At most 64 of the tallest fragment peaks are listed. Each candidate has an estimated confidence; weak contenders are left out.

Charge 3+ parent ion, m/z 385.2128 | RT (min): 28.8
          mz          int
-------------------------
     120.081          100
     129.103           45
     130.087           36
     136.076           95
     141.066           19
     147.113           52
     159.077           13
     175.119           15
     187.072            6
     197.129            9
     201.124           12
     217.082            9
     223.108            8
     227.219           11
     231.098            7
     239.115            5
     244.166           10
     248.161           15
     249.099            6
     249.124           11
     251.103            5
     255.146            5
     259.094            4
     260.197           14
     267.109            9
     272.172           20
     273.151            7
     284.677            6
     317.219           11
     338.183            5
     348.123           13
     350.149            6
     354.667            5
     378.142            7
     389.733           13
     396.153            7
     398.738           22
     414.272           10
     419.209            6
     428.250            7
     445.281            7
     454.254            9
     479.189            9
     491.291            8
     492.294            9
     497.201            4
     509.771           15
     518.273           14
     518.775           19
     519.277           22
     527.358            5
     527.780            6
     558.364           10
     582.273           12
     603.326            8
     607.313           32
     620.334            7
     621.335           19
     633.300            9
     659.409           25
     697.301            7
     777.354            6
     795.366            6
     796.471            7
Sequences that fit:
1. VEEHTLQGLK	0.99
Elemental formula: C50H84N14O17
Theoretical neutral mass: 1152.6139 Da
Backbone bonds with an ion: 8 of 9
Source protein: Very long-chain specific acyl-CoA dehydrogenase, mitochondrial (acadvl, A0AB32TU96)
Residues: 133-142
Species: Danio rerio
Ion assignments: 129.103 (y1-18); 130.087 (y1-17); 147.113 (y1); 201.124 (a2); 260.197 (y2); 317.219 (y3); 378.142 (int EEH-18); 389.733 (y7-18^2); 396.153 (int EEH); 398.738 (y7^2); 419.209 (b7^2); 428.250 (y4-17); 445.281 (y4); 454.254 (y8-18^2); 497.201 (int EEHT); 518.775 (y9-18^2); 519.277 (y9-18^2 iso1); 527.780 (y9^2); 558.364 (y5); 659.409 (y6); 796.471 (y7)

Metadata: Species of origin: Danio rerio. The protease used was trypsin. Fragmentation by HCD.